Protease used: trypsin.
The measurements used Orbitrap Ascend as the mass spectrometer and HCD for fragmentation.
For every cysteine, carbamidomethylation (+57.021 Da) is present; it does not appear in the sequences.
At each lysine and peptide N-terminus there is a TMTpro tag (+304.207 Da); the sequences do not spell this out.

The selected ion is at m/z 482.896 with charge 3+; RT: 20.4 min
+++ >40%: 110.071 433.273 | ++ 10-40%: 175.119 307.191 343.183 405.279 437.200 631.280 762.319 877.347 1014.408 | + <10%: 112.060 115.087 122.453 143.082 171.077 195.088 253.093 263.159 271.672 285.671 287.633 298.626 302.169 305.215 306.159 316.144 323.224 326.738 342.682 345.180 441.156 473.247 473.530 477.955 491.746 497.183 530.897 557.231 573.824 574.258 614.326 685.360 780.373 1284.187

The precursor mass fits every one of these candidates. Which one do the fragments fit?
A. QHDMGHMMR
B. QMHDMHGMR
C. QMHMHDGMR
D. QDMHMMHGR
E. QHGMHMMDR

A (QHDMGHMMR). Per candidate, the matched b and y ions number 14 for A, 6 for B, 4 for C, 5 for D and 5 for E.

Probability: 99%
Interpreted peaks:
ion	m/z
imm H	110.071
y1	175.119
GH internal	195.088
HD internal	253.093
b2 2+	285.671
y4 2+	287.633
cleaved tag	305.215
y2	306.159
y5 2+	316.144
b3 2+	343.183
a1	405.279
b1	433.273
y3	437.200
HDMG internal	441.156
y4-NH3	557.231
y4	574.258
y5	631.280
b3	685.360
y6	762.319
y7	877.347
y8	1014.408